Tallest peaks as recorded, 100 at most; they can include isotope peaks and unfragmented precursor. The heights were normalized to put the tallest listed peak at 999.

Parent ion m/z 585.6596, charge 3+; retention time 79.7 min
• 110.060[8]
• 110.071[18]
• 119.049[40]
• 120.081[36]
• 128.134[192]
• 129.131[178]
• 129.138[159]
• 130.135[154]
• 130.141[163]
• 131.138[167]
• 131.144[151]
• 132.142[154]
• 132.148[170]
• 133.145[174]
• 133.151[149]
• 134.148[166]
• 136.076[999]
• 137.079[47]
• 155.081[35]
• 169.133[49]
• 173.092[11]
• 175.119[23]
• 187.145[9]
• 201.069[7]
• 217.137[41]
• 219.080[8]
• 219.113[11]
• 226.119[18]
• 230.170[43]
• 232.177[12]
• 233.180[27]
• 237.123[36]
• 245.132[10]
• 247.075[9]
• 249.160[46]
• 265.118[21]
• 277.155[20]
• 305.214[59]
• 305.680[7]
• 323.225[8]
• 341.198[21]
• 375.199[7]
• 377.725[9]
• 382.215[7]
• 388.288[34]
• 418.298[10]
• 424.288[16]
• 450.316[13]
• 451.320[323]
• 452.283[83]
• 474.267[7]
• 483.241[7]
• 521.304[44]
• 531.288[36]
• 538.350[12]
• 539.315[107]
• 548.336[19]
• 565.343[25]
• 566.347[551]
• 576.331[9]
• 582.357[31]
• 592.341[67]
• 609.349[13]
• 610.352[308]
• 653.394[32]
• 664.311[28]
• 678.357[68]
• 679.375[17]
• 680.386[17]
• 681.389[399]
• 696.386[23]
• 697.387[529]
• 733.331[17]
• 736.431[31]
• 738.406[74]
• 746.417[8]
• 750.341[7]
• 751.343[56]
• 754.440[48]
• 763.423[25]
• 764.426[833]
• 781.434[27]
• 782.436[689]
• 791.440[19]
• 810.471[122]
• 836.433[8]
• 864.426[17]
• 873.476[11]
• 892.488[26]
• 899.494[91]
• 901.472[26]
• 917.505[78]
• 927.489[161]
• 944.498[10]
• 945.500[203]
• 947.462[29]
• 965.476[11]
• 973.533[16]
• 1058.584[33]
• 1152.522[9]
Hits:
- (+304.21)-FSAATYLMDK(+304.21), 99%
Mods: a TMTpro tag on the N-terminus and a TMTpro tag on K10; Chemical formula: C68[13C]14H129N13[15N]4O22S; Calculated mass: 1753.9570 Da; Share of listed intensity explained: 88%; Order taken from the database: none
Peak identities:
- 451.32: y1
- 566.35: y2
- 697.39: y3
- 810.47: y4
- 973.53: y5
- 452.28: b1
- 539.32: b2
- 610.35: b3
- 681.39: b4
- 782.44: b5
- 945.50: b6
- 1058.58: b7
- 548.34: y2-H2O
- 679.38: y3-H2O
- 521.30: b2-H2O
- 592.34: b3-H2O
- 764.43: b5-H2O
- 927.49: b6-H2O
- 424.29: a1
- 582.36: a3
- 653.39: a4
- 754.44: a5
- 917.51: a6
- 155.08: int(AT-H2O)
- 173.09: int(AT)
- 217.14: int(LM-CO)
- 219.08: int(MD-CO)
- 237.12: int(TY-CO)
- 245.13: int(LM)
- 247.08: int(MD)
- 249.16: int(YL-CO)
- 265.12: int(TY)
- 277.16: int(YL)
- 120.08: F immonium
- 136.08: Y immonium
- 305.21: cleaved tag
- 128.13: reporter ion
- 129.13: reporter ion
- 129.14: reporter ion
- 130.14: reporter ion
- 130.14: reporter ion
- 131.14: reporter ion
- 131.14: reporter ion
- 132.14: reporter ion
- 132.15: reporter ion
- 133.15: reporter ion
- 133.15: reporter ion
- 134.15: reporter ion
- 137.08: Y immonium M+1

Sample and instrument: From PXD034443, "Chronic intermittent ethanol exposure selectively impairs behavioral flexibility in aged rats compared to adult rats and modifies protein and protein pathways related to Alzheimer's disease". The sample comes from Rattus norvegicus. Sample conditions: material: hippocampus; time: aged (70 weeks old at start); tmt mix: ethanol gavage and water gavage rats; fraction: 14. Digestion enzyme: trypsin. Instrument of acquisition: Q Exactive HF.